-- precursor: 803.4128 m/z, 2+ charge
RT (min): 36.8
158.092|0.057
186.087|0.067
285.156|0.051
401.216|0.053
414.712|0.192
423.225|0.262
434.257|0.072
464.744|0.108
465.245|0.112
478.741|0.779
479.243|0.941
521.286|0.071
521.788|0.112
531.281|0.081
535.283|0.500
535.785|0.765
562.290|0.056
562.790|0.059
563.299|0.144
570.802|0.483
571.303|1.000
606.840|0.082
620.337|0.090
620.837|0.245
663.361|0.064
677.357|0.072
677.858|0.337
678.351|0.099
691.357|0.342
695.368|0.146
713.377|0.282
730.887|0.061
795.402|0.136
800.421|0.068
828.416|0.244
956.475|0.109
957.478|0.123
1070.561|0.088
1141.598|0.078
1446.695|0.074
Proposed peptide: (+304.21)-EEQHQLAVNAY (0.99)
Precursor error: -0.5 ppm | Share of listed intensity explained: 48% | Bond coverage: 9 of 10 | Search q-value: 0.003 | From protein: Eukaryotic translation initiation factor 3 subunit A (Eif3a, P23116) | Cleavage: one end was not made by the enzyme | Residues the ladder does not order: A10-Y11
Ions assigned:
| m/z | ion |
|---|---|
| 434.257 | b1 |
| 563.299 | b2 |
| 691.357 | b3 |
| 828.416 | b4 |
| 956.475 | b5 |
| 478.741 | b5++ |
| 535.283 | b6++ |
| 570.802 | b7++ |
| 620.337 | b8++ |
| 677.357 | b9++ |
| 562.290 | b7-NH3++ |
| 663.361 | a3 |
| 800.421 | a4 |
| 285.156 | int(AVN) |
| 479.243 | b5++ isotope |
| 562.790 | b7-NH3++ isotope |
| 957.478 | b5 isotope |

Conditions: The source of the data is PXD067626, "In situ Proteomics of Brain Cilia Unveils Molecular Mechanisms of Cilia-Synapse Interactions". Biological source: Mus musculus. Sample details: extract: streptavidin-enriched biotinylated proteins; fraction: fraction 2. Proteins were proteolysed with trypsin. Peptides were fragmented with HCD.